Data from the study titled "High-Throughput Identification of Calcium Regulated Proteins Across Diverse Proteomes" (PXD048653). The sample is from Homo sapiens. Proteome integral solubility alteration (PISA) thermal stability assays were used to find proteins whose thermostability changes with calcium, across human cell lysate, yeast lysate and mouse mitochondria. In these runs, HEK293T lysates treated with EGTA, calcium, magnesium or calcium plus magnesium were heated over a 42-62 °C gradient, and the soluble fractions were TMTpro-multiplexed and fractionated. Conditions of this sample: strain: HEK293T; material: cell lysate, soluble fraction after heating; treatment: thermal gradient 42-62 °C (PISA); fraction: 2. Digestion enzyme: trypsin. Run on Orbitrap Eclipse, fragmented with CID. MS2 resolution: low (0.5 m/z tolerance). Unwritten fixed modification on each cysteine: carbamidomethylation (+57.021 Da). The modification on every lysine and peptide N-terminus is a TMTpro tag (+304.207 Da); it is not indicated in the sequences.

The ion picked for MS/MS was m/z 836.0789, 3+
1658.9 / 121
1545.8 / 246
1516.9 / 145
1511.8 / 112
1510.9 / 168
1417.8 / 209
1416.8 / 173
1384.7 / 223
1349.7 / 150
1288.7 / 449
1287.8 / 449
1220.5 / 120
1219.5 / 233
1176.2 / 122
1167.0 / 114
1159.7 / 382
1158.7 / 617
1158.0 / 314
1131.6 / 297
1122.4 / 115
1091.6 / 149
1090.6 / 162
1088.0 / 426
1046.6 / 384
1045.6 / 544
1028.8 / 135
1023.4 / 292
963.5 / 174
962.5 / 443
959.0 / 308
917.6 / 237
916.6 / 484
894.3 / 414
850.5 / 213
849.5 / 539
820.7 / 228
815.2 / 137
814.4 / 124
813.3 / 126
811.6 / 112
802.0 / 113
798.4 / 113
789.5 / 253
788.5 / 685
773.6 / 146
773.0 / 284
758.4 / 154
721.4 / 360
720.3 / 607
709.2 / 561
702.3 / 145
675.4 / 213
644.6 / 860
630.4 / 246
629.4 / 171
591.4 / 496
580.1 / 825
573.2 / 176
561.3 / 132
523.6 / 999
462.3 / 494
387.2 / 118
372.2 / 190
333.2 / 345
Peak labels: 644.6 [b8²⁺] | 788.5 [b4] | 1158.7 [b7] | 720.3 [y6] | 709.2 [b9²⁺] | 1045.6 [b6] | 849.5 [y7] | 591.4 [y5] | 462.3 [y4] | 916.6 [b5 or y15²⁺] | 1288.7 [b8+i] | 1287.8 [b8] | 962.5 [y8] | 1088.0 [b15²⁺] | 894.3 [b12²⁺] | 1046.6 [b6+i] | 1159.7 [b7+i] | 721.4 [y6+i] | 333.2 [y3] | 1023.4 [b14²⁺] | 773.0 [b10²⁺] | 789.5 [b4+i] | 1219.5 [y10] | 820.7 [b11-H2O²⁺] | 850.5 [y7+i] | 675.4 [b3] | 963.5 [y8+i] | 1416.8 [b9] | 1090.6 [y9] | 561.3 [b2] | 1220.5 [y10+i] | 1167.0 [b17²⁺]
ID: QQNIQELEEQLEEEESAR
How sure: confident
Chemical formula: C97[13C]7H169N27[15N]2O42 | Precursor error: -0.3 ppm | Share of listed intensity explained: 64% | Protein: Myosin-9 (MYH9, P35579) | Location: 942-959 | Specificity: one end was not made by the enzyme | Residues the ladder does not order: Q1-Q2, Q5-E6, S16-A17